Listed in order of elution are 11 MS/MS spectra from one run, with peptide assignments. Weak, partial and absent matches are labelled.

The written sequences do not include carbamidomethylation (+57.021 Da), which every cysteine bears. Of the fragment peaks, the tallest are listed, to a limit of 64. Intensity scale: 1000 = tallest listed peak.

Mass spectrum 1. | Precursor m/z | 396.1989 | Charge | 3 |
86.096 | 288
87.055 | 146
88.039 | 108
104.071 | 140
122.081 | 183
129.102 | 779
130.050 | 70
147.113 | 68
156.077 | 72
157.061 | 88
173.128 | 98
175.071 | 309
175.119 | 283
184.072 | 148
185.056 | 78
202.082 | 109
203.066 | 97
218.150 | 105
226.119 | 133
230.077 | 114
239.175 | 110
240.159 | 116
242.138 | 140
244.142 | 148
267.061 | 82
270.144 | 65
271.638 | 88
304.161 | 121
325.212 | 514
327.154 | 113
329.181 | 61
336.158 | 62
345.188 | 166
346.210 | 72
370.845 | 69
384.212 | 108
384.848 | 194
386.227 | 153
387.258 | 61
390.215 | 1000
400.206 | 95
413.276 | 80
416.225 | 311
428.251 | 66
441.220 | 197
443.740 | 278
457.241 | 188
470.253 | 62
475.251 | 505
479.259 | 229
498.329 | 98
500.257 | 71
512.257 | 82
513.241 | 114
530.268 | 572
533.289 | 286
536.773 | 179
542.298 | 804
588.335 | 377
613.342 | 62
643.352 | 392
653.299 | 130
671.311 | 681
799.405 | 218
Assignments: no assignments
Candidate: unassigned

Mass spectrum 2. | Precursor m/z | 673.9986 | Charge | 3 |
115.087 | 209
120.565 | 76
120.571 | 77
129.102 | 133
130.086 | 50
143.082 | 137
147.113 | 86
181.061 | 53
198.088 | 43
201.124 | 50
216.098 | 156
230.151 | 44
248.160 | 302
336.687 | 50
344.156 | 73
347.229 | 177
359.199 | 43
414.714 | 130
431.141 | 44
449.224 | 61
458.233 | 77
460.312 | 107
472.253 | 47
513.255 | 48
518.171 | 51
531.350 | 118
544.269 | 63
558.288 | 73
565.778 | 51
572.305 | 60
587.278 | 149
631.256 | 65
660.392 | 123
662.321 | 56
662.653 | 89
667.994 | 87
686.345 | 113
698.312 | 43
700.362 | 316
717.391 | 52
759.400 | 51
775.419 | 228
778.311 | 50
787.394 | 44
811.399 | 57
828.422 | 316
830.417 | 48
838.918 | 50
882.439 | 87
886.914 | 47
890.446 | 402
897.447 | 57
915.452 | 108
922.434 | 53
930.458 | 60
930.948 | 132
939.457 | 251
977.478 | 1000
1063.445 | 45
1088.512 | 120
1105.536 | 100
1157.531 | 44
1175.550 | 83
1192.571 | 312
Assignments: 115.087 a2, 129.102 y1-18, 130.086 y1-17, 143.082 b2, 147.113 y1, 198.088 int. QS-18, 201.124 int. VT, 216.098 int. QS, 230.151 y2-18, 248.160 y2, 344.156 b4, 347.229 y3, 414.714 b8(2+), 431.141 int. DDEA, 449.224 b9-18(2+), 458.233 b9(2+), 460.312 y4, 472.253 b5, 513.255 b10-18(2+), 531.350 y5, 544.269 y10-18(2+), 565.778 b11(2+), 587.278 b6, 660.392 y6, 667.994 parent-18(3+), 700.362 b7, 775.419 y7, 811.399 b8-17, 828.422 b8, 838.918 y15(2+), 882.439 y16(2+), 886.914 b17(2+), 890.446 y8, 897.447 b9-18, 915.452 b9, 930.458 y17-18(2+), 930.948 y17-17(2+), 939.457 y17(2+), 977.478 y9, 1088.512 y10-17, 1105.536 y10, 1175.550 y11-17, 1192.571 y11
Candidate: AANSKDIQSQSDDEALVTK - 0.99
Elemental formula: C82H138N24O35
Precursor mass error: -0.8 ppm
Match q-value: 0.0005
Source protein: Mitotic chromosome and X-chromosome-associated protein mix-1 (mix-1, Q09591)

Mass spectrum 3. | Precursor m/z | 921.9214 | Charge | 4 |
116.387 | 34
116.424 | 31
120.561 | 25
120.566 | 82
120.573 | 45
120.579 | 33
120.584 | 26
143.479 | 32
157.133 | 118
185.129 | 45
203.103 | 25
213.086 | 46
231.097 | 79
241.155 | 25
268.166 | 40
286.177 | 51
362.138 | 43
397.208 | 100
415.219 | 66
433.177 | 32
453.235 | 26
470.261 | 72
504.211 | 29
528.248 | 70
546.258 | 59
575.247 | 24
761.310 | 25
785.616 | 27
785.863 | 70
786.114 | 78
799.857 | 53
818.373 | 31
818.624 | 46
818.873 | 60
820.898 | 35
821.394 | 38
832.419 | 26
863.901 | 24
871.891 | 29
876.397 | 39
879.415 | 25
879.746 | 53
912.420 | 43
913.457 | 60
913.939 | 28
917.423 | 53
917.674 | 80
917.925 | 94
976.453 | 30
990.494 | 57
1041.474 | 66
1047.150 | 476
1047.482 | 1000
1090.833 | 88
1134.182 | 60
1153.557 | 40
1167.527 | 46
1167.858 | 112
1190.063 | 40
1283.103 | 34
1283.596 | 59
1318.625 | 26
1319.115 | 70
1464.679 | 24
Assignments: 157.133 a2, 185.129 b2, 203.103 int. TT, 213.086 int. PD, 231.097 int. TE, 268.166 b3-18, 286.177 b3, 362.138 int. TEM, 397.208 b4-18, 415.219 b4, 504.211 int. PDYQ, 528.248 b5-18, 546.258 b5, 575.247 int. PDYQA, 820.898 y15(2+), 821.394 y15(2+) 13C, 832.419 y7, 879.415 y24(3+), 879.746 y24(3+) 13C, 917.423 parent-18(4+), 917.674 parent-17(4+), 917.925 parent-17(4+) 13C, 976.453 y26(3+), 990.494 y9, 1047.150 y28(3+), 1047.482 y19(2+), 1090.833 y29(3+), 1153.557 y10, 1167.527 y31(3+), 1167.858 y31(3+) 13C, 1190.063 y21(2+), 1283.103 y23(2+), 1283.596 y23(2+) 13C, 1318.625 y24(2+)
Candidate: ALTEMPDYQAADERPNNQPTTSTYGTANTENRK - 0.90
Elemental formula: C152H238N46O59S
Precursor mass error: -5.2 ppm
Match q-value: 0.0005
Source protein: Condensin complex subunit dpy-26 (dpy-26, G5EGE9)

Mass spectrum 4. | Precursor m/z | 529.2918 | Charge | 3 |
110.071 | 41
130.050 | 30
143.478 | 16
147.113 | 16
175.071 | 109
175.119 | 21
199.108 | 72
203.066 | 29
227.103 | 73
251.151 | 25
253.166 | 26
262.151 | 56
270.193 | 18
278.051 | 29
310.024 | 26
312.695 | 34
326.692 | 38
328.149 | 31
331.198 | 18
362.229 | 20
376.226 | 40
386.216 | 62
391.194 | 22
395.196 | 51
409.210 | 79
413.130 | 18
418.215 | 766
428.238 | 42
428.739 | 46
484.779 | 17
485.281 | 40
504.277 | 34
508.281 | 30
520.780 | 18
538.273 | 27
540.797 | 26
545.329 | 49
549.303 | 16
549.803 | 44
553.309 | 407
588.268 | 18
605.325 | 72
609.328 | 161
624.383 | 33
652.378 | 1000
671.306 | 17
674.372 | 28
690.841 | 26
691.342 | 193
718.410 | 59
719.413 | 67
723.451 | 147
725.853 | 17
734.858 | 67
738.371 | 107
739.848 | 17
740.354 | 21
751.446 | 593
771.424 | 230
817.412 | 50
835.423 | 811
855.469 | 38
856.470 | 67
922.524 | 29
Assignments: 147.113 y1, 175.119 b3-18(2+), 199.108 int. PE-28, 227.103 int. PE, 253.166 b2-17, 270.193 b2, 326.692 b6(2+), 328.149 int. PET, 331.198 y3-64, 376.226 b7(2+), 386.216 y7-64(2+), 395.196 y3, 409.210 y7-18(2+), 418.215 y7(2+), 508.281 y4, 545.329 y5-64, 553.309 b5, 588.268 int. PETIM[+15.9949], 609.328 y5, 624.383 a6, 652.378 b6, 674.372 y6-64, 723.451 a7, 738.371 y6, 751.446 b7, 771.424 y7-64, 817.412 y7-18, 835.423 y7
Candidate: IRPADVVPETIM[+15.9949]TK - 0.99
Elemental formula: C69H120N18O22S
Precursor mass error: -0.6 ppm
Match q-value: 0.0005
Source protein: Condensin complex subunit dpy-26 (dpy-26, G5EGE9)

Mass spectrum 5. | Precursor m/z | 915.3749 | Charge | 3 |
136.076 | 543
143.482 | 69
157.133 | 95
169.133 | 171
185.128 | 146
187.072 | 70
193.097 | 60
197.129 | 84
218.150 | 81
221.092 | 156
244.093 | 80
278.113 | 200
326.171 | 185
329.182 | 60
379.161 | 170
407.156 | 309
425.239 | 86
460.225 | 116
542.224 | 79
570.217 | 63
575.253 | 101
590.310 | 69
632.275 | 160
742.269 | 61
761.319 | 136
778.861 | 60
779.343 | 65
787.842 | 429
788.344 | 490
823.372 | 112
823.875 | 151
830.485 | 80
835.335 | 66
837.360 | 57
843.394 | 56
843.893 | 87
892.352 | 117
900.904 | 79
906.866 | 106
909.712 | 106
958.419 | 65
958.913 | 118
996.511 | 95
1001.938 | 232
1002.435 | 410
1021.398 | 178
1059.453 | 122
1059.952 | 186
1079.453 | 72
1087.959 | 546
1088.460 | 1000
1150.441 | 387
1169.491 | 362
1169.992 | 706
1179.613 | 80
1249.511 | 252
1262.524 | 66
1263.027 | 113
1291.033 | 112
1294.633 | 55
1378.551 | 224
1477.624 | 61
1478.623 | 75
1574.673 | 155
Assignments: 136.076 imm. Y, 193.097 a2, 218.150 y2, 221.092 b2, 244.093 int. GGE, 278.113 b3, 329.182 y3-17, 379.161 a4, 407.156 b4, 542.224 a5, 570.217 b5, 590.310 y10(2+), 742.269 b7, 830.485 y7, 843.394 y14(2+), 843.893 y14(2+) 13C, 900.904 y15(2+), 909.712 parent-17(3+), 958.419 y16(2+), 958.913 y16(2+) 13C, 1001.938 y17(2+), 1002.435 y17(2+) 13C, 1059.453 y18(2+), 1059.952 y18(2+) 13C, 1079.453 y19-17(2+), 1087.959 y19(2+), 1088.460 y19(2+) 13C, 1169.491 y20(2+), 1169.992 y20(2+) 13C, 1179.613 y10, 1262.524 y22(2+), 1263.027 y22(2+) 13C, 1291.033 y23(2+), 1294.633 y11
Candidate: YGGEYGDSDDEFDDSFDRQSIQAK - 0.99
Elemental formula: C116H162N30O48
Precursor mass error: -4.7 ppm
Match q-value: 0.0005
Source protein: Condensin complex subunit dpy-26 (dpy-26, G5EGE9)

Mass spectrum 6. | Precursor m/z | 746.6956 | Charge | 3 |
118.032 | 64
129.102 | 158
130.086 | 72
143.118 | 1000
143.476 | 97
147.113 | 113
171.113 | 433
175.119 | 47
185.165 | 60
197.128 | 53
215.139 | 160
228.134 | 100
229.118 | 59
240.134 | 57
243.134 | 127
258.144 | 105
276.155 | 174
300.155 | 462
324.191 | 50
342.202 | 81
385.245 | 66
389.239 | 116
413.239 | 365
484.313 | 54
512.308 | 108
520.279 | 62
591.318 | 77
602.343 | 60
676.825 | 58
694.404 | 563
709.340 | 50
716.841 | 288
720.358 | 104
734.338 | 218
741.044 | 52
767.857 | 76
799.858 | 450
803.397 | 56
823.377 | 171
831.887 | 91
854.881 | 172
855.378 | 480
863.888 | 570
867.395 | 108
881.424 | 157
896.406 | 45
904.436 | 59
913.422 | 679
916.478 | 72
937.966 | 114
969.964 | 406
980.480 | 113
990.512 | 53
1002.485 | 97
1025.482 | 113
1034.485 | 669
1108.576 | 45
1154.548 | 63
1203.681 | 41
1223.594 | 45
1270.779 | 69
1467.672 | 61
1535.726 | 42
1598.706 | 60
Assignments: 129.102 y1-18, 130.086 y1-17, 143.118 a2, 147.113 y1, 171.113 b2, 215.139 int. EL-28, 228.134 int. VQ, 229.118 int. VE, 243.134 int. EL, 258.144 y2-18, 276.155 y2, 300.155 b3, 324.191 int. VEL-18, 342.202 int. VEL, 385.245 a4, 389.239 y3, 413.239 b4, 484.313 a5, 512.308 b5, 520.279 y4, 591.318 y5, 676.825 y11(2+), 720.358 y6, 734.338 y12(2+), 767.857 y13-64(2+), 799.858 y13(2+), 803.397 y7-64, 831.887 y14-64(2+), 854.881 y14-18(2+), 855.378 y14-17(2+), 863.888 y14(2+), 867.395 y7, 881.424 y15-64(2+), 913.422 y15(2+), 916.478 y8-64, 937.966 y16-64(2+), 969.964 y16(2+), 980.480 y8, 1002.485 y17-64(2+), 1025.482 y17-18(2+), 1034.485 y17(2+), 1108.576 y9, 1223.594 y10, 1467.672 y12, 1598.706 y13
Candidate: AVELVQMDEDKLM[+15.9949]EAMIEK - 0.99
Elemental formula: C94H160N22O34S3
Precursor mass error: +0.9 ppm
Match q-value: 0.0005
Source protein: Zinc finger protein sdc-3 (sdc-3, P34706)

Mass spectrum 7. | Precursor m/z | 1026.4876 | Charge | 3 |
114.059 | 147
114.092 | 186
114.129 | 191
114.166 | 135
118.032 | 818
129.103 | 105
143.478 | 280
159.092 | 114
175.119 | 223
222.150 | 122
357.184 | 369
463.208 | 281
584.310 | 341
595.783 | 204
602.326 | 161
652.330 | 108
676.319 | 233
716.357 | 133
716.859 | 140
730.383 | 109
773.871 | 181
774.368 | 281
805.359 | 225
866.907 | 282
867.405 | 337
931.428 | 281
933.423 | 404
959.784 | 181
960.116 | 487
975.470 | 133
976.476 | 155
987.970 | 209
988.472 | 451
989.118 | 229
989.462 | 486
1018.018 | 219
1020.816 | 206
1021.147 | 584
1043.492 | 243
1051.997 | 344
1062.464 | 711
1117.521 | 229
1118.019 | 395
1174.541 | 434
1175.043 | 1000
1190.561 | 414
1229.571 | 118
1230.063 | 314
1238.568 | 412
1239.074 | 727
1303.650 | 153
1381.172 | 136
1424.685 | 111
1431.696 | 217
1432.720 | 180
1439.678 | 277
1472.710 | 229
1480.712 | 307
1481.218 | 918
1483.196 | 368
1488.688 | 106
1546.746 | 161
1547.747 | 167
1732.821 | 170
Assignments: no assignments
Candidate: unidentified

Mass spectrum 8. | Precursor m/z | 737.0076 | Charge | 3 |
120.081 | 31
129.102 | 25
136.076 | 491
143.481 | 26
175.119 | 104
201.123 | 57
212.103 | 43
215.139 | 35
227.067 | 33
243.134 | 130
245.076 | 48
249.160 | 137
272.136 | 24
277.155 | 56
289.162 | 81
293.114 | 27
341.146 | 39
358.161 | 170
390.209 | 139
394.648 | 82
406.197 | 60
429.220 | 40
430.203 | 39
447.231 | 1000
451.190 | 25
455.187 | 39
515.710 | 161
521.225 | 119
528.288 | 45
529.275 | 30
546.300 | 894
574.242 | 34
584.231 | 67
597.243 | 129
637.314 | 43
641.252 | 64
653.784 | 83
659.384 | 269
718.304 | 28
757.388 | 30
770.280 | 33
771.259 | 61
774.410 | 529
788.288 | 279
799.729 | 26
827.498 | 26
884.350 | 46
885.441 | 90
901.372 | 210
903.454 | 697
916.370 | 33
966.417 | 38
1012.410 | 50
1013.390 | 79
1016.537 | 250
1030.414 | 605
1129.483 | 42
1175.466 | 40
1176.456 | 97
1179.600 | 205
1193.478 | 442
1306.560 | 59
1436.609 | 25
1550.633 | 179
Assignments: 136.076 imm. Y, 175.119 y1, 212.103 b2, 215.139 int. LE-28, 227.067 int. ED-18, 243.134 int. LE, 245.076 int. ED, 249.160 int. YI-28, 272.136 y2-17, 277.155 int. YI, 289.162 y2, 293.114 int. EY, 341.146 int. PNE, 358.161 int. IED, 390.209 y3, 406.197 int. LEY, 429.220 y4-18, 430.203 y4-17, 447.231 y4, 455.187 b4, 521.225 int. YIED, 528.288 y5-18, 529.275 y5-17, 546.300 y5, 584.231 b5, 641.252 b6, 659.384 y6, 757.388 y7-17, 770.280 b7-18, 771.259 b7-17, 774.410 y7, 788.288 b7, 884.350 b8-17, 885.441 y8-18, 901.372 b8, 903.454 y8, 966.417 b9-64, 1012.410 b9-18, 1013.390 b9-17, 1016.537 y9, 1030.414 b9, 1129.483 b10-64, 1175.466 b10-18, 1176.456 b10-17, 1179.600 y10, 1193.478 b10, 1306.560 b11, 1550.633 b13
Candidate: NPNEEGM[+15.9949]LEYIEDIVGTNR - 0.90; or PNNEEGM[+15.9949]LEYIEDIVGTNR - 0.05
These differ by one swap of neighbours.
Elemental formula: C92H145N25O36S
Precursor mass error: +0.2 ppm
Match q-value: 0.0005
Source protein: Chromosome condensation protein dpy-27 (dpy-27, P48996)

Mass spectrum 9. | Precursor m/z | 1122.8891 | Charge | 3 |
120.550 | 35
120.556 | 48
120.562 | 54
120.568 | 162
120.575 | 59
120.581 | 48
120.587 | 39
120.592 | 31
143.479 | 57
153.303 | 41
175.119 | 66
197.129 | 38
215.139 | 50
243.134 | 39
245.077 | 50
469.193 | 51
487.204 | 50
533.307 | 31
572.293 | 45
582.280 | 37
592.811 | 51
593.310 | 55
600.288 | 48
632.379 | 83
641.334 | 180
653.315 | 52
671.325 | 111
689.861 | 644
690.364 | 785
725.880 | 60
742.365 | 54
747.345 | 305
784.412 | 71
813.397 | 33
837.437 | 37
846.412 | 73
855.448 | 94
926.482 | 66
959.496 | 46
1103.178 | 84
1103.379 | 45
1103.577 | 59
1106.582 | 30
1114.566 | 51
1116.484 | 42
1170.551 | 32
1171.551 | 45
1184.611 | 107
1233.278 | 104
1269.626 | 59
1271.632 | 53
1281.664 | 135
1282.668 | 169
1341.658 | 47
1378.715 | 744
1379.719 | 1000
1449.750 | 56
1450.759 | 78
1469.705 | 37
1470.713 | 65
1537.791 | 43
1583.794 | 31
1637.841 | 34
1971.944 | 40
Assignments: 175.119 y1, 215.139 a2, 243.134 b2, 245.077 int. ED, 469.193 b4-18, 487.204 b4, 533.307 int. PPPQL, 572.293 a5, 582.280 b5-18, 592.811 y11(2+), 593.310 y11(2+) 13C, 600.288 b5, 632.379 int. PPPQLV, 641.334 y12(2+), 653.315 b6-18, 671.325 b6, 689.861 y13(2+), 690.364 y13(2+) 13C, 747.345 y7, 784.412 b7, 837.437 b8-18, 846.412 y8, 855.448 b8, 926.482 b9, 959.496 y9, 1170.551 b11, 1171.551 b11 13C, 1184.611 y11, 1269.626 b12, 1281.664 y12, 1282.668 y12 13C, 1378.715 y13, 1379.719 y13 13C, 1449.750 y14, 1450.759 y14 13C, 1469.705 b14, 1470.713 b14 13C, 1637.841 y16
Candidate: ELEDIALAADEVAELM[+15.9949]TSAPPPQLVGPSAEMR - 0.99
Elemental formula: C144H236N36O52S2
Precursor mass error: +2.5 ppm
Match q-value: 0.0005
Source protein: Condensin complex subunit dpy-26 (dpy-26, G5EGE9)

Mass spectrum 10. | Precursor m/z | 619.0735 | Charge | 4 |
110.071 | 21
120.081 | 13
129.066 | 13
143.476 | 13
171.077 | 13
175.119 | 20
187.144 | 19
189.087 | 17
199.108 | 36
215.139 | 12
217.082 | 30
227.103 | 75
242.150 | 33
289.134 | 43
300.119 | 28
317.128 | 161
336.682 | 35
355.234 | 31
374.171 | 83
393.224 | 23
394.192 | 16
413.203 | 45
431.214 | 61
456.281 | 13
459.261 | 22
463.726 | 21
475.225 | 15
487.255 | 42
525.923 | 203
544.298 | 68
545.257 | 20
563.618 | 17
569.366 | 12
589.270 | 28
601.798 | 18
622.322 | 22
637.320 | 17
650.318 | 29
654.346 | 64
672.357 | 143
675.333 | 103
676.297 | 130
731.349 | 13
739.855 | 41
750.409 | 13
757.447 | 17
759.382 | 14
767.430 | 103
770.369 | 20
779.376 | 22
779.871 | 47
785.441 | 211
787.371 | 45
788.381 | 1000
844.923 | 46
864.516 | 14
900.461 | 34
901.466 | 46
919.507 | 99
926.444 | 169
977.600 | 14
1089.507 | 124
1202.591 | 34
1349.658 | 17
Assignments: 110.071 imm. H, 120.081 imm. F, 175.119 y1, 187.144 int. TI-28, 189.087 a2, 199.108 int. PE-28, 215.139 int. TI, 217.082 b2, 227.103 int. PE, 242.150 int. IQ, 300.119 b3-18, 355.234 int. IIQ, 374.171 int. PEF, 413.203 b4-18, 431.214 b4, 456.281 int. TIIQ, 463.726 y8(2+), 475.225 y4, 487.255 int. LPEF, 525.923 y13(3+), 544.298 b5, 545.257 y9(2+), 563.618 y14(3+), 589.270 y5, 601.798 y10(2+), 650.318 int. PEFLY, 654.346 b6-18, 672.357 b6, 675.333 y11(2+), 676.297 y6, 739.855 y12(2+), 757.447 a7, 767.430 b7-18, 779.376 y13-18(2+), 779.871 y13-17(2+), 785.441 b7, 788.381 y13(2+), 844.923 y14(2+), 901.466 y15(2+), 926.444 y8, 1089.507 y9, 1202.591 y10, 1349.658 y11
Candidate: TDTIIQLLPEFLYHLSNGNER - 0.99
Elemental formula: C111H173N29O35
Precursor mass error: +0.0 ppm
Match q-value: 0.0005
Source protein: Condensin complex subunit 1 (dpy-28, Q9U2M1)

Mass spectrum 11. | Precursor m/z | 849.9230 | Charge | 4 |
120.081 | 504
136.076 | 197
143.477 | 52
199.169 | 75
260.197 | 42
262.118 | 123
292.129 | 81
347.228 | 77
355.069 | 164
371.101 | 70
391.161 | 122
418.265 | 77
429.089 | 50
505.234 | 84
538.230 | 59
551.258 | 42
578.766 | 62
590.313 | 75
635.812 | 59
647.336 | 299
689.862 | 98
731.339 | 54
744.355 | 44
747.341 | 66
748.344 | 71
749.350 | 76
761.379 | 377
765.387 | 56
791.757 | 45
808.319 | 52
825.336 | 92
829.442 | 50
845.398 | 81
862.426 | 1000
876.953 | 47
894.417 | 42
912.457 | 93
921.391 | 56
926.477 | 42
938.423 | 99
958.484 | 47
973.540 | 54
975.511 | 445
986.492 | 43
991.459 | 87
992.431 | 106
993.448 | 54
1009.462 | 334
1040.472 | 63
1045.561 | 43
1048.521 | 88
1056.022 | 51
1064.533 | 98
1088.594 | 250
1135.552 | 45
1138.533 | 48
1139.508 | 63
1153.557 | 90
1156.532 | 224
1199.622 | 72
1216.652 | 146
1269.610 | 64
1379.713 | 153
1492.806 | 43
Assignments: 120.081 imm. F, 136.076 imm. Y, 260.197 y2, 262.118 b2, 292.129 int. YQ, 347.228 y3, 391.161 b3, 418.265 y4, 538.230 b4, 590.313 y6, 647.336 y7, 744.355 y8-17, 761.379 y8, 808.319 b7-17, 825.336 b7, 845.398 y9-17, 862.426 y9, 921.391 b8-17, 938.423 b8, 958.484 y10-17, 975.511 y10, 991.459 b9-18, 992.431 b9-17, 1009.462 b9, 1056.022 y20-17(2+), 1064.533 y20(2+), 1088.594 y11, 1139.508 b10-17, 1156.532 b10, 1199.622 y12-17, 1216.652 y12, 1269.610 b11, 1379.713 y13, 1492.806 y14
Candidate: FNEFSEALAFLGTTTQM[+15.9949]LYQLITNGGDASLK - 0.99
Elemental formula: C152H234N36O50S
Precursor mass error: +1.0 ppm
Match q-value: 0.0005
Source protein: Chromosome condensation protein dpy-27 (dpy-27, P48996)

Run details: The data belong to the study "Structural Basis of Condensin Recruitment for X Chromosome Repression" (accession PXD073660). The sample was obtained from Caenorhabditis elegans. Experimental condition: treatment: BS3 cross-linking; dose: 0.5 mM BS3; extract: in-gel trypsin digest of cross-linked bands. The proteins had been digested by trypsin. The instrument used was Orbitrap Ascend.